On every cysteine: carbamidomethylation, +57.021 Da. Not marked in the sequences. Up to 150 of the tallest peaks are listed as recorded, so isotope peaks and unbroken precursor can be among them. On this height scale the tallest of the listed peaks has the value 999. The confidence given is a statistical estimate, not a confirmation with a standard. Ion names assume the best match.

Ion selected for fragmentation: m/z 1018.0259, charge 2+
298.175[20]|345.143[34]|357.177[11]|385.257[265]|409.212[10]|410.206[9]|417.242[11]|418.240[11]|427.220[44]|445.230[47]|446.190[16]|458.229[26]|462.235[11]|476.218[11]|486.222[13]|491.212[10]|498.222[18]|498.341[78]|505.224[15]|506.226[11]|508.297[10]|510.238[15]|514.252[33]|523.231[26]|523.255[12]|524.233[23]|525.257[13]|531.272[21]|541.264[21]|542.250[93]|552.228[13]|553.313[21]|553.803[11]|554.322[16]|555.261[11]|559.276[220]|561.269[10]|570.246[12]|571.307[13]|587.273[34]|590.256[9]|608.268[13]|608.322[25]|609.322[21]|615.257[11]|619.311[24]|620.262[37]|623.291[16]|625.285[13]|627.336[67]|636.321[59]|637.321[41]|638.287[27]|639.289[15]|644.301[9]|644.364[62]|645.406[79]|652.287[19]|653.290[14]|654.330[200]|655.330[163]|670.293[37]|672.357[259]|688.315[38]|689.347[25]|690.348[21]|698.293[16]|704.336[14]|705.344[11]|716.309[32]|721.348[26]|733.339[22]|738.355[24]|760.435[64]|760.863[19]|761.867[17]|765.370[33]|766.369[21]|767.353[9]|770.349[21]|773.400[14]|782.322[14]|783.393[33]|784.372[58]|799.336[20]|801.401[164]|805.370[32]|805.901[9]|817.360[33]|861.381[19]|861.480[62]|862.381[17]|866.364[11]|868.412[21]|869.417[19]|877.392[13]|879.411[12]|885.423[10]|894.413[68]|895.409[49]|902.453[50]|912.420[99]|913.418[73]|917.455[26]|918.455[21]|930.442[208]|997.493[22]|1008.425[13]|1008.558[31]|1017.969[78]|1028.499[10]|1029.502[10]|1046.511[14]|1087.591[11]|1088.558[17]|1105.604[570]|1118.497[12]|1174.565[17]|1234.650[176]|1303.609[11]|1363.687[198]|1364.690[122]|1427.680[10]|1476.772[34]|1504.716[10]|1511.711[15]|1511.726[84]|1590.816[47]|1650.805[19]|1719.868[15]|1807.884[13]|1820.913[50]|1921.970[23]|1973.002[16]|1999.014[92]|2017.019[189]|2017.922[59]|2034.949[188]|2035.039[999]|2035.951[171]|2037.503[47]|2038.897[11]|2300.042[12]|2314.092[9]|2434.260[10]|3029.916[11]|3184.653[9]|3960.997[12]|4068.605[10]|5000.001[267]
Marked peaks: b3-H2O (298.175); TEN internal (345.143); ENI internal (357.177); y3 (385.257); b4-H2O (427.220); b4 (445.230); TTEN internal (446.190); TENI internal (458.229); ENIE internal (486.222); y4 (498.341); b5-H2O (541.264); b5-NH3 (542.250); y9(2+) (553.313); b5 (559.276); a6 (644.364); y5 (645.406); b6 (672.357); y6 (760.435); a7 (773.400); b7-H2O (783.393); b7-NH3 (784.372); b7 (801.401); y7 (861.480); y15-NH3(2+) (902.453); b8-H2O (912.420); b8-H2O isotope (913.418); b8 (930.442); y8 (1008.558); y9-H2O (1087.591); y9 (1105.604); b10 (1174.565); y10 (1234.650); y11 (1363.687); y11 isotope (1364.690); y12 (1476.772); y13 (1590.816); b14 (1650.805); y14 (1719.868); y15 (1820.913); y16 (1921.970); prec (2035.039)
Call: LTTENIEEPFTDFLPIR
Reliability: confident
Could also be: none found
PTMs: none | Chemical formula: C93H143N21O30 | Precursor mass error: +3.1 ppm | Share of listed intensity explained: 57% | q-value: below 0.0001 | Observed mass: 2034.037 Da

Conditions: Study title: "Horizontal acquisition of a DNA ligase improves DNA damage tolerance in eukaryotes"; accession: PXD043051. Source organism: Adineta vaga. Experimental condition: material: whole animal soluble protein extract. Digest: trypsin. Tandem mass spectra were obtained on timsTOF Pro.